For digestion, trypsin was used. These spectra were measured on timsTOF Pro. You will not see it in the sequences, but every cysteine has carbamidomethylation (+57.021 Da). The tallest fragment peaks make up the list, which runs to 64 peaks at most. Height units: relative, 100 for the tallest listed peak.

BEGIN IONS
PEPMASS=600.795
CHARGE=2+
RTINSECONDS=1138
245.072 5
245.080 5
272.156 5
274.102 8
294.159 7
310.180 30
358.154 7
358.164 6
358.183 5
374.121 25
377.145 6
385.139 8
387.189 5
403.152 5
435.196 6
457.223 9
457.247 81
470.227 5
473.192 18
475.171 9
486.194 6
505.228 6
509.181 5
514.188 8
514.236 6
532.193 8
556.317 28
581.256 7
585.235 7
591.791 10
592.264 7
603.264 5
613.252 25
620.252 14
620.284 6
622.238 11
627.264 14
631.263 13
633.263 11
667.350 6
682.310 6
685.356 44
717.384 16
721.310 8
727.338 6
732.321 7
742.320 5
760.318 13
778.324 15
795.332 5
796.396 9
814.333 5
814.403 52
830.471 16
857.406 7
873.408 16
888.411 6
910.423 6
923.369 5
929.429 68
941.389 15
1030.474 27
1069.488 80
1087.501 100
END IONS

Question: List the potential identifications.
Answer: LGTDEEVFYK (almost certain, 99%)

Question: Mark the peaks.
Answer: int DE at 245.080; int GTD at 274.102; y2 at 310.180; int EEV at 358.164; int DEE at 374.121; b4 at 387.189; y3 at 457.247; int DEEV at 473.192; int TDEE at 475.171; int EEVF at 505.228; y4 at 556.317; p-H2O^2 at 591.791; b6-H2O at 627.264; y5-H2O at 667.350; y5 at 685.356; y6-H2O at 796.396; y6 at 814.403; b8-H2O at 873.408; y7 at 929.429; y8 at 1030.474; y9-H2O at 1069.488; y9 at 1087.501